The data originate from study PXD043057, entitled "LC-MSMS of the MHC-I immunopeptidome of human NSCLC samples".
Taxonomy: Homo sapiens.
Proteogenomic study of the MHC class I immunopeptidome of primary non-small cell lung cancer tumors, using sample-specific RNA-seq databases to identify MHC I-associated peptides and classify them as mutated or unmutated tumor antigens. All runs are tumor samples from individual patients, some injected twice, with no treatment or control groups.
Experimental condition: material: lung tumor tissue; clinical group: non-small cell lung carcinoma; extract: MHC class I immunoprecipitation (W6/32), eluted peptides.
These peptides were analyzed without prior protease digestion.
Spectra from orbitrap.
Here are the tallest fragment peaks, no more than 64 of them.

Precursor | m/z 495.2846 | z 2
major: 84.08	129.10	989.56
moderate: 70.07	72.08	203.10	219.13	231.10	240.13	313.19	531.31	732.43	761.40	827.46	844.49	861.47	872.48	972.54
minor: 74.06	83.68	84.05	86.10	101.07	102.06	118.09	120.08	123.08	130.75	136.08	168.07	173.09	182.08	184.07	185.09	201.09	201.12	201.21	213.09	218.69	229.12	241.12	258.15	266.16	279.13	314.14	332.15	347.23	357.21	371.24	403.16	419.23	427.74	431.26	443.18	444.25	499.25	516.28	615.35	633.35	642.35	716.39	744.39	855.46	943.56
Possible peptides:
1. KEVSKSNVV 99%
Monoisotopic mass: 988.5553 Da
Mass error: -0.7 ppm
Share of listed intensity explained: 43%
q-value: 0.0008
Measured neutral mass: 988.555 Da
Order not shown by the fragments: K5-V8
Fragment assignments: 72.08 [imm. V] | 84.05 [imm. E-H2O] | 84.08 [imm. K-NH3] | 102.06 [imm. E] | 118.09 [y1] | 240.13 [b2-H2O] | 241.12 [b2-NH3] | 258.15 [b2] | 313.19 [y3-H2O] | 357.21 [b3] | 427.74 [b8-H2O 2+] | 444.25 [b4] | 615.35 [y6-H2O] | 633.35 [y6] | 642.35 [b6-NH3] | 732.43 [y7] | 844.49 [a8] | 855.46 [b8-NH3] | 861.47 [y8] | 872.48 [b8] | 989.56 [p]
Probable co-eluting peptide: TETEPSKTV, 2+, precursor 496.25. Ions: 219.13 [y2] | 231.10 [b2] | 332.15 [b3] | 347.23 [y3] | 531.31 [y5] | 761.40 [y7]